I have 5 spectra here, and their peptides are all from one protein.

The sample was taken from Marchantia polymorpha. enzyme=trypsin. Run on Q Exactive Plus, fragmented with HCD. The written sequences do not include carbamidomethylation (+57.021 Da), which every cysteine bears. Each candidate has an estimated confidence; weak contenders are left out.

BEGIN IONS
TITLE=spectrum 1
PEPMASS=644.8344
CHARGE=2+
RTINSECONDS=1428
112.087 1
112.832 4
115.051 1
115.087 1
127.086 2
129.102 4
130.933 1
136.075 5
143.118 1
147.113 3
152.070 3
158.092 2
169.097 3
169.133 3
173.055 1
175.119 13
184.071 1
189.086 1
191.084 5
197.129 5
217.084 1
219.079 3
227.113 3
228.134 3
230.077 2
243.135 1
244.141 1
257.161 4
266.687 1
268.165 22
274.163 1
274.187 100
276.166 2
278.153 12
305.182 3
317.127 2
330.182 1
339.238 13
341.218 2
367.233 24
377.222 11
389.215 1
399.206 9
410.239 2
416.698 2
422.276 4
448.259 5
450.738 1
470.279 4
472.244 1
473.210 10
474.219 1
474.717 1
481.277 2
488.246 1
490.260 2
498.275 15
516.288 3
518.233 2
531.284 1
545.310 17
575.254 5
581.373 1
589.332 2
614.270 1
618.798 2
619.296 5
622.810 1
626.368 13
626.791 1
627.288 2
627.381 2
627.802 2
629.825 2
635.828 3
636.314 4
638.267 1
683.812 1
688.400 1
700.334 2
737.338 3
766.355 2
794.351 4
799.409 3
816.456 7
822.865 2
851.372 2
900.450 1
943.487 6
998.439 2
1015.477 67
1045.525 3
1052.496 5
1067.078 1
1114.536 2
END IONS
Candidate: SRNDQVVTDVR (firm, 99%)
What each peak is: [(112.087, "Imm-R-NH3"), (158.092, "y1-NH3"), (175.119, "y1"), (227.113, "b2-NH3"), (228.134, "int QV"), (230.077, "int ND"), (244.141, "b2"), (257.161, "y2-NH3"), (274.187, "y2"), (330.182, "a3"), (389.215, "y3"), (472.244, "y4-H2O"), (473.210, "b4"), (490.260, "y4"), (589.332, "y5"), (635.828, "p-H2O++"), (636.314, "p-NH3++"), (688.400, "y6"), (700.334, "b6"), (799.409, "b7"), (816.456, "y7"), (900.450, "b8"), (998.439, "b9-NH3"), (1015.477, "b9"), (1045.525, "y9"), (1114.536, "b10")]

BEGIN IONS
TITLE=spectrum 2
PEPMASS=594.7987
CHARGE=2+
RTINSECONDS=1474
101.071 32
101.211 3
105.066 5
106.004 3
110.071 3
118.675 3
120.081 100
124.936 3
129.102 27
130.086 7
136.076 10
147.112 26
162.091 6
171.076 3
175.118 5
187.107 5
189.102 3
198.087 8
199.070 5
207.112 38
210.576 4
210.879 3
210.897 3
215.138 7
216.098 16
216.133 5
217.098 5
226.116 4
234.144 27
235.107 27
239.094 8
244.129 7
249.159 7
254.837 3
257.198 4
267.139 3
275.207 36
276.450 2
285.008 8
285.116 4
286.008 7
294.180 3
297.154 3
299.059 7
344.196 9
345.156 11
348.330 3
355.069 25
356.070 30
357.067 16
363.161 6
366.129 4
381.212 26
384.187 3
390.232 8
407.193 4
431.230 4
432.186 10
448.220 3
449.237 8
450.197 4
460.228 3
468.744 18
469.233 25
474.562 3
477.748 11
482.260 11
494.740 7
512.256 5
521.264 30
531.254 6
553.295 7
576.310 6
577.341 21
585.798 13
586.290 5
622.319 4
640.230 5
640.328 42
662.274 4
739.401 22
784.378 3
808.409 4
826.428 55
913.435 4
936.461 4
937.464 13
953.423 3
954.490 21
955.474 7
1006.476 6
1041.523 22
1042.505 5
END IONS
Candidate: FSQSVSYDKK (firm, 99%)
What each peak is: [(101.071, "Imm-Q"), (120.081, "Imm-F"), (129.102, "y1-H2O"), (130.086, "y1-NH3"), (136.076, "Imm-Y"), (147.112, "y1"), (187.107, "int SV"), (198.087, "int SQ-H2O"), (207.112, "a2"), (216.098, "int SQ"), (216.133, "int DK-CO"), (217.098, "b2-H2O"), (235.107, "b2"), (244.129, "int DK"), (257.198, "y2-H2O"), (275.207, "y2"), (345.156, "b3-H2O"), (363.161, "b3"), (366.129, "int SYD"), (390.232, "y3"), (407.193, "int YDK"), (432.186, "b4-H2O"), (450.197, "b4"), (468.744, "y8-H2O++"), (469.233, "y8-NH3++"), (477.748, "y8++"), (512.256, "y9-H2O++"), (521.264, "y9++"), (531.254, "b5-H2O"), (553.295, "y4"), (585.798, "p-H2O++"), (586.290, "p-NH3++"), (622.319, "y5-H2O"), (640.328, "y5"), (739.401, "y6"), (808.409, "y7-H2O"), (826.428, "y7"), (936.461, "y8-H2O"), (937.464, "y8-NH3"), (954.490, "y8"), (1041.523, "y9")]

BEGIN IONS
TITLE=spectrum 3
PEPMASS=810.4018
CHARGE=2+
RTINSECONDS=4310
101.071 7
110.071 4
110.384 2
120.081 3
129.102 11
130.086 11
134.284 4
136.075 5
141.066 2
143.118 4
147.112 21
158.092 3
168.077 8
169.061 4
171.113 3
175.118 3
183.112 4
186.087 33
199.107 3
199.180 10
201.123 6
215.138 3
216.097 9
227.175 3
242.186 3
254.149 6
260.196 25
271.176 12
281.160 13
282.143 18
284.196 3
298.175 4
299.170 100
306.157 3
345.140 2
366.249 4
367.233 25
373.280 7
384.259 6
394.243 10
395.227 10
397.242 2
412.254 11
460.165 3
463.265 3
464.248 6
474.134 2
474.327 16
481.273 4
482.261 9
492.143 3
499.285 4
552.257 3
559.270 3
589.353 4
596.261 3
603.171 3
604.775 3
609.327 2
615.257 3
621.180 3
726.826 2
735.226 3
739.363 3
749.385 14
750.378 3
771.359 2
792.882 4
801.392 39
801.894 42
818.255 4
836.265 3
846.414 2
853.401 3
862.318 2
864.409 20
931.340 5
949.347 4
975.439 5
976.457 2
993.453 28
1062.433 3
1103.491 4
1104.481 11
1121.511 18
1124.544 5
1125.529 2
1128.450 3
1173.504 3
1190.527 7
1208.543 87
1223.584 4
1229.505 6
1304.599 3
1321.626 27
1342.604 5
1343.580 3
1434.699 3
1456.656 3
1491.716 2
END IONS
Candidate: QGLISQEDCDTILK (firm, 99%)
What each peak is: [(101.071, "a1"), (129.102, "y1-H2O"), (130.086, "y1-NH3"), (143.118, "int GL-CO"), (147.112, "y1"), (158.092, "a2"), (168.077, "b2-H2O"), (169.061, "b2-NH3"), (171.113, "int GL"), (183.112, "int IS-H2O"), (186.087, "b2"), (199.180, "int LI-CO"), (201.123, "int IS"), (215.138, "int TI"), (216.097, "int SQ"), (227.175, "int LI"), (242.186, "y2-H2O"), (260.196, "y2"), (271.176, "a3"), (281.160, "b3-H2O"), (282.143, "b3-NH3"), (284.196, "int GLI"), (299.170, "b3"), (345.140, "int SQE"), (373.280, "y3"), (384.259, "a4"), (394.243, "b4-H2O"), (395.227, "b4-NH3"), (412.254, "b4"), (460.165, "int SQED"), (474.327, "y4"), (481.273, "b5-H2O"), (482.261, "b5-NH3"), (499.285, "b5"), (552.257, "y9-H2O++"), (589.353, "y5"), (596.261, "y10-NH3++"), (604.775, "y10++"), (609.327, "b6-H2O"), (739.363, "b7-NH3"), (749.385, "y6"), (801.392, "p-H2O++"), (801.894, "p-H2O++ 13C"), (853.401, "b8-H2O"), (864.409, "y7"), (975.439, "y8-H2O"), (993.453, "y8"), (1103.491, "y9-H2O"), (1104.481, "y9-NH3"), (1121.511, "y9"), (1128.450, "b10-H2O"), (1190.527, "y10-H2O"), (1208.543, "y10"), (1229.505, "b11-H2O"), (1304.599, "y11-NH3"), (1321.626, "y11"), (1343.580, "b12-NH3"), (1434.699, "y12"), (1456.656, "b13-NH3")]

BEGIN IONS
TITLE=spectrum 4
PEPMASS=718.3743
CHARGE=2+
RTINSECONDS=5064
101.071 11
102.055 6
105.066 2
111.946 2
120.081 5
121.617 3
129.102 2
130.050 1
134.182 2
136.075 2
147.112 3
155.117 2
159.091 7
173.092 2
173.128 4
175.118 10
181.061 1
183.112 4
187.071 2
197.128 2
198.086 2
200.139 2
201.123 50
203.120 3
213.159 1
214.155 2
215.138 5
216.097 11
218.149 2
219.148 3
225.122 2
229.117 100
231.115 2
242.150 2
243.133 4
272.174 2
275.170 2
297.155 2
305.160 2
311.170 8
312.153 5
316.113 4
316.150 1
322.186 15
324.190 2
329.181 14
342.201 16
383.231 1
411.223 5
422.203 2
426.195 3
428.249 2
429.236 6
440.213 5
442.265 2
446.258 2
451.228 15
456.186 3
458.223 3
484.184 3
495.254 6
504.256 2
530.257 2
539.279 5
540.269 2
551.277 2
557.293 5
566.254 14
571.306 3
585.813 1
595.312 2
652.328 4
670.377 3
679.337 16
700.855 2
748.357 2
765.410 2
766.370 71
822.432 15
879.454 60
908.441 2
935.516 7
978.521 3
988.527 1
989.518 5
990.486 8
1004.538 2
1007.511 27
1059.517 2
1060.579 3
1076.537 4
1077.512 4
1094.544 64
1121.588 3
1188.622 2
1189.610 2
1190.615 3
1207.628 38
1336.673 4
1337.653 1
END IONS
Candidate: VELSQLSLDEFR (firm, 99%)
What each peak is: [(101.071, "Imm-Q"), (102.055, "Imm-E"), (120.081, "Imm-F"), (175.118, "y1"), (198.086, "int SQ-H2O"), (201.123, "a2"), (214.155, "int QL-CO"), (215.138, "int EL-CO"), (216.097, "int SQ"), (225.122, "int EL-H2O"), (229.117, "b2"), (242.150, "int QL"), (243.133, "int EL"), (305.160, "y2-NH3"), (311.170, "int LSQ-H2O"), (316.150, "int SLD"), (322.186, "y2"), (324.190, "b3-H2O"), (329.181, "int LSQ"), (342.201, "b3"), (411.223, "b4-H2O"), (429.236, "b4"), (442.265, "int LSQL"), (451.228, "y3"), (458.223, "int ELSQ"), (495.254, "y8-H2O++"), (504.256, "y8++"), (539.279, "b5-H2O"), (540.269, "b5-NH3"), (557.293, "b5"), (566.254, "y4"), (595.312, "y10-H2O++"), (670.377, "b6"), (679.337, "y5"), (748.357, "y6-H2O"), (766.370, "y6"), (879.454, "y7"), (990.486, "y8-NH3"), (1007.511, "y8"), (1076.537, "y9-H2O"), (1077.512, "y9-NH3"), (1094.544, "y9"), (1189.610, "y10-H2O"), (1190.615, "y10-H2O 13C"), (1207.628, "y10"), (1336.673, "y11")]
Probably co-isolated: EGEWLGLTFEQK (2+, m/z 718.85): y1 147.112, b2 187.071, y2 275.170, b3 316.113, y4 551.277, y5 652.328, y6 765.410, y7 822.432, y8 935.516, y9 1121.588

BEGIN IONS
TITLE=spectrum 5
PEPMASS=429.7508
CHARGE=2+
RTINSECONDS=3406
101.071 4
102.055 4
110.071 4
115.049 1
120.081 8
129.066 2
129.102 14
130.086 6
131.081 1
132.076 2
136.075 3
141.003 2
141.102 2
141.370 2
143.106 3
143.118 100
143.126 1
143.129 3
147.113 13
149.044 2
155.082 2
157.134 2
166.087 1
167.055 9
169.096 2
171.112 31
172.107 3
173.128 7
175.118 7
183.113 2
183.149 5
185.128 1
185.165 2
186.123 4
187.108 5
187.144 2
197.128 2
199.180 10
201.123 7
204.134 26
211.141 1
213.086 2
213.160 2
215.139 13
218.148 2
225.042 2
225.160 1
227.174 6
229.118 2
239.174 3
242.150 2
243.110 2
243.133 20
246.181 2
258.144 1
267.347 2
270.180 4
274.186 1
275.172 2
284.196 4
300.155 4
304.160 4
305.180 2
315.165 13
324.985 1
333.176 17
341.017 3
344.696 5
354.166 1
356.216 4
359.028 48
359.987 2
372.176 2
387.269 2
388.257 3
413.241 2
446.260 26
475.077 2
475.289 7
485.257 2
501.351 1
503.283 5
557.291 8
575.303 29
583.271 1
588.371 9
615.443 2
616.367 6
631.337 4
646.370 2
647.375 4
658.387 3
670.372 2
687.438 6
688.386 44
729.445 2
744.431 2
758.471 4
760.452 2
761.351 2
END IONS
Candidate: GLLEIEGK (firm, 99%)
What each peak is: [(102.055, "Imm-E"), (129.102, "y1-H2O"), (130.086, "y1-NH3"), (143.118, "a2"), (147.113, "y1"), (171.112, "b2"), (186.123, "y2-H2O"), (187.108, "y2-NH3"), (199.180, "int LL-CO"), (204.134, "y2"), (215.139, "int LE-CO"), (227.174, "int LL"), (243.133, "int LE"), (284.196, "b3"), (300.155, "int IEG"), (315.165, "y3-H2O"), (333.176, "y3"), (344.696, "y6++"), (354.166, "int EIE-H2O"), (356.216, "int LLE"), (372.176, "int EIE"), (413.241, "b4"), (446.260, "y4"), (485.257, "int LEIE"), (557.291, "y5-H2O"), (575.303, "y5"), (670.372, "y6-H2O"), (688.386, "y6")]

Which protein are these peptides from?
argininosuccinate lyase (AXG93_1923s1120, A0A176VFI1).

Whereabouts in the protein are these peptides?
FSQSVSYDKK (84-93), QGLISQEDCDTILK (112-125), GLLEIEGK (126-133), SRNDQVVTDVR (172-182), VELSQLSLDEFR (464-475).

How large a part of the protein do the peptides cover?
55 of 530 amino acid residues (10%).